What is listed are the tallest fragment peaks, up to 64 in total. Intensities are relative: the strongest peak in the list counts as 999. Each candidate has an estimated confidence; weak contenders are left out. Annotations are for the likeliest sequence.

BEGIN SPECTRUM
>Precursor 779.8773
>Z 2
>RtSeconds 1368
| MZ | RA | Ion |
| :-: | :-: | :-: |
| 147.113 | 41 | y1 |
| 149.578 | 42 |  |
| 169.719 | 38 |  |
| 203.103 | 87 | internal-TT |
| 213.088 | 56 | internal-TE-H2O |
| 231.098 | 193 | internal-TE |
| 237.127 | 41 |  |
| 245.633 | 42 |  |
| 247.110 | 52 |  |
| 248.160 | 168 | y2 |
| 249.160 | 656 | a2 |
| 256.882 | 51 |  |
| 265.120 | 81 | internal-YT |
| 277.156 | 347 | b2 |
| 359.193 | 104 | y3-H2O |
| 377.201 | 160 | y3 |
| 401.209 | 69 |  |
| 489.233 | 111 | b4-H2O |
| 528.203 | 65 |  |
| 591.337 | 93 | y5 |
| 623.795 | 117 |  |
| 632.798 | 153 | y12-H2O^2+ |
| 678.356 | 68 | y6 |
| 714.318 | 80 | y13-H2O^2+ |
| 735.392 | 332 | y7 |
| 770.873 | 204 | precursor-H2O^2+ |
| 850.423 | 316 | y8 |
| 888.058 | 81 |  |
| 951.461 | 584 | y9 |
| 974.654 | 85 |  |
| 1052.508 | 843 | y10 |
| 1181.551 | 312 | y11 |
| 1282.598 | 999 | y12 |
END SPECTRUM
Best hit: LYTETTDGSTIETK, probability 0.99
Elemental formula: C66H107N15O28; Theoretical neutral mass: 1557.7410 Da; Bond coverage: 11 of 13; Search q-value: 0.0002

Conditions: The sample under study is from Arabidopsis thaliana. Enzyme: trypsin.